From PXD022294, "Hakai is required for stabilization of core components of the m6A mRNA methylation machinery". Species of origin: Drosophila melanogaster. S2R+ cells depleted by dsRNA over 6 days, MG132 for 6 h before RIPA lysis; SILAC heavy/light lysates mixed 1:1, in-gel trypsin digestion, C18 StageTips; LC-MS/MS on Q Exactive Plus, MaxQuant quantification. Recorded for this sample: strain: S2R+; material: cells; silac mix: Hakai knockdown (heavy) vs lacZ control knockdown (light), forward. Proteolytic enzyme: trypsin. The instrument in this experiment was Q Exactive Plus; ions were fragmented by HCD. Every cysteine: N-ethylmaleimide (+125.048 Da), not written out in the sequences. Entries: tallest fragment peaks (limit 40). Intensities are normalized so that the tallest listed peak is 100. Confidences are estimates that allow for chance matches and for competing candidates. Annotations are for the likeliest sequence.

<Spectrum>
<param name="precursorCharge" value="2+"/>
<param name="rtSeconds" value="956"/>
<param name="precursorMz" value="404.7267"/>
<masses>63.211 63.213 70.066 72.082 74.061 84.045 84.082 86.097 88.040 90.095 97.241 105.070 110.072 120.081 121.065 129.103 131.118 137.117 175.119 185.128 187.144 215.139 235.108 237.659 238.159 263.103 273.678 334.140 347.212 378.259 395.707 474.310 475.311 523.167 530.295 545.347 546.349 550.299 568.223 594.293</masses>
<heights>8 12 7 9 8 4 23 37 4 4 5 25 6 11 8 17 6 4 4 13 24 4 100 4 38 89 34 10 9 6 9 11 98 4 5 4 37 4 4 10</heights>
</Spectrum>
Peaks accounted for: y1 +R[+10.0083] = 185.13, y3 +GK[+8.0142] = 378.26, y4 +P = 475.31, y4++ = 238.16, y5 +A = 546.35, y5++ = 273.68, y6++ +F = 347.21, b2 +DF = 263.10, b3 +A = 334.14, a1 = 88.04, a2 = 235.11, immonium P = 70.07, immonium F = 120.08
Assignment: DFAPGK[+8.0142]R[+10.0083]
P(correct): 99%
Formula: C23[13C]12H55N5[15N]6O10
Theoretical neutral mass: 807.4358 Da
Error: +3.8 ppm
Share of listed intensity explained: 63%
Cleavages seen: 5 of 6
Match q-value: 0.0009
Organism: Drosophila melanogaster
Observed mass: 807.439 Da
Order taken from the database: G5-K6